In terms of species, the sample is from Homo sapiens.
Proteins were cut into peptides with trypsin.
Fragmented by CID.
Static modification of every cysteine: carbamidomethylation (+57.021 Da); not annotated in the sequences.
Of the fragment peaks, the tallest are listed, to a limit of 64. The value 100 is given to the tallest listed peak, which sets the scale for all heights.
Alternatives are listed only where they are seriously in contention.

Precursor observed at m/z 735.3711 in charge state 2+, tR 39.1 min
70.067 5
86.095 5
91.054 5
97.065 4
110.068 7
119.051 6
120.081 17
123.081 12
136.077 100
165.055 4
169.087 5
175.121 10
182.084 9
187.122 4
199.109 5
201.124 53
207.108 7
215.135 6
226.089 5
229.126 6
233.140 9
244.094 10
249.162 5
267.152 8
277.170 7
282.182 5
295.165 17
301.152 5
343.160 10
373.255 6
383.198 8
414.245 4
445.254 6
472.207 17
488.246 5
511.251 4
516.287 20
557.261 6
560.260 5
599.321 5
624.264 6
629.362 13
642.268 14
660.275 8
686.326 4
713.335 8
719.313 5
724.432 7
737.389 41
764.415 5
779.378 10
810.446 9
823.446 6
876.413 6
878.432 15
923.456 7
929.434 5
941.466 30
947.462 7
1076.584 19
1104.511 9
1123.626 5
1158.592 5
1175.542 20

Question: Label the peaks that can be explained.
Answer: Imm-P 70.067 | Imm-L/I 86.095 | Imm-Y 136.077 | y1 182.084 | TP internal 199.109 | a2 201.124 | NE internal 244.094 | PLA internal 282.182 | y2 295.165 | b3 343.160 | b4 472.207 | y4-18 511.251 | PLAYAL internal 629.362 | b6-18 642.268 | b6 660.275 | y7 810.446 | b9-18 923.456 | b9 941.466 | b10 1104.511 | b11 1175.542

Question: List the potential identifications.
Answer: DINESTPLAYALY (firm)

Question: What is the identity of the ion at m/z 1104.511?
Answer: m/z 1104.511: b10, the first 10 residues (DINESTPLAY), charge 1+.

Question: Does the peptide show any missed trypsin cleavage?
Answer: None.